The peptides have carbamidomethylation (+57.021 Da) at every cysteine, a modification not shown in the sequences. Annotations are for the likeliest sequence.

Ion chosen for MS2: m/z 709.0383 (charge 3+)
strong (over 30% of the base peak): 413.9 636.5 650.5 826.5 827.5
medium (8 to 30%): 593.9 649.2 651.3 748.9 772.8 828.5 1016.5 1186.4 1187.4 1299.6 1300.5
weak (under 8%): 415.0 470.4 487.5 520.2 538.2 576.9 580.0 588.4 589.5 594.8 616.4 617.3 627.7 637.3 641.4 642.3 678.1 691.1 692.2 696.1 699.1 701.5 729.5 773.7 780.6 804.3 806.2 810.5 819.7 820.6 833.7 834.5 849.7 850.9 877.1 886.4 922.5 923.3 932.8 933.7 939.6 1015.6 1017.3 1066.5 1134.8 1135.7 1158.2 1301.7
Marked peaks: 616.4 = y5 | 729.5 = y6 | 826.5 = y7 | 413.9 = y7 2+ | 939.6 = y8 | 649.2 = b5 | 1186.4 = b9 | 593.9 = b9 2+ | 1299.6 = b10 | 650.5 = b10 2+ | 827.5 = y7 isotope | 1187.4 = b9 isotope | 1300.5 = b10 isotope
First choice: FGEWEKDFFIPLELINK, 99%
PTMs: none
Chemical formula: C104H149N21O27
Theoretical neutral mass: 2124.0932 Da
Share of listed intensity explained: 56%
Bonds covered: 5 of 16

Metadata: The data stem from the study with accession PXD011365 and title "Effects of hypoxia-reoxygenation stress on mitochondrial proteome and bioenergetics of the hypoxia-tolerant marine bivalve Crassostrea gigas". Species sampled: Magallana gigas. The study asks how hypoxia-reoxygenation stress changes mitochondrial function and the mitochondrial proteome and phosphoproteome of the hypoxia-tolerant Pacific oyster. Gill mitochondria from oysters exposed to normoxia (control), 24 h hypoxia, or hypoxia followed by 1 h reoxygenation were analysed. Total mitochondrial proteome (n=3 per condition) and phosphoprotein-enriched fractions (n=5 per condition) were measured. The proteins underwent trypsin digestion. The fragment scans are low resolution (about ±0.5 m/z).